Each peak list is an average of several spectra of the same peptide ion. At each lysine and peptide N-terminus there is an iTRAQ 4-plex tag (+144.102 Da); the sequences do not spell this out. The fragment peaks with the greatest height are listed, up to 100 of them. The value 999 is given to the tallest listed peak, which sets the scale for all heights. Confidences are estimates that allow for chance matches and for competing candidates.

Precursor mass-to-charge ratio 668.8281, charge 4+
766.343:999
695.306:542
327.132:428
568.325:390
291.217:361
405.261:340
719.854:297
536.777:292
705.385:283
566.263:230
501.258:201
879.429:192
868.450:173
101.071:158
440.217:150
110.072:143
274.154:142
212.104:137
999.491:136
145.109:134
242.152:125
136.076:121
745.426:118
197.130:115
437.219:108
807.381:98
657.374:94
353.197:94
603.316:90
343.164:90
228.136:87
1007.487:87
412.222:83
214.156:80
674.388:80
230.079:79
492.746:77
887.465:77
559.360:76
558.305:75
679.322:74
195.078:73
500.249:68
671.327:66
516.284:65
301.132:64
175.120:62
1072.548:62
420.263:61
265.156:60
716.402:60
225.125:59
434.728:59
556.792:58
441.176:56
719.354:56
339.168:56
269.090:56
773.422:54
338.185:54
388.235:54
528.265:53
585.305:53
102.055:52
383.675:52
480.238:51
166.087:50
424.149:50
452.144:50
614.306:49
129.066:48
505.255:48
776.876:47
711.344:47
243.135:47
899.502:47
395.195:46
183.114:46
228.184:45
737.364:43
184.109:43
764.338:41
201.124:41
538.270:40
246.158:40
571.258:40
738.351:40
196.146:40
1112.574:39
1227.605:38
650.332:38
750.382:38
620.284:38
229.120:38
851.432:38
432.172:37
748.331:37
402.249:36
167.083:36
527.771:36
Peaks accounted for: 291.217 y(1) +K, 405.261 y(2) +N, 568.325 y(3) +Y, 705.385 y(4) +H, 353.197 y(4)++, 868.450 y(5) +Y, 434.728 y(5)++, 999.491 y(6) +M, 500.249 y(6)++, 1112.574 y(7) +I, 556.792 y(7)++, 1227.605 y(8) +D, 614.306 y(8)++, 671.327 y(9)++ +N, 719.854 y(10)++ +P, 480.238 y(10)+++, 776.876 y(11)++ +N, 274.154 b(1) +E, 437.219 b(2) +Y, 566.263 b(3) +E, 695.306 b(4) +E, 766.343 b(5) +A, 879.429 b(6) +I, 1007.487 b(7) +Q, 388.235 y(2)-NH3, 711.344 y(10)-NH3++, 748.331 b(5)-H2O, 246.158 a(1), 538.270 a(3), 738.351 a(5), 851.432 a(6), 184.109 internal NP-CO, 201.124 internal DI-CO, 212.104 internal NP, 214.156 internal IQ-CO, 228.136 internal IN, 229.120 internal DI, 230.079 internal ND, 242.152 internal IQ, 301.132 internal YH, 327.132 internal PND, 343.164 internal NDI, 432.172 internal MYH, 440.217 internal PNDI, 441.176 internal NPND, 571.258 internal PNDIM, 101.071 immonium Q, 102.055 immonium E, 110.072 immonium H, 136.076 immonium Y, 145.109 whole tag
Proposed peptides:
1. EYEEAIQINPNDIMYHYNK (very strong)
Monoisotopic mass: 2671.2832 Da | Matched intensity: 69% | Bonds covered: 18 of 18 | Protein: Hsp70-Hsp90 organising protein (HOP, Q8ILC1) | Position in protein: 265-283 | Taxon: Plasmodium falciparum | Residues the ladder does not order: none

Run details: This one is from Plasmodium falciparum. The method of fragmentation was HCD.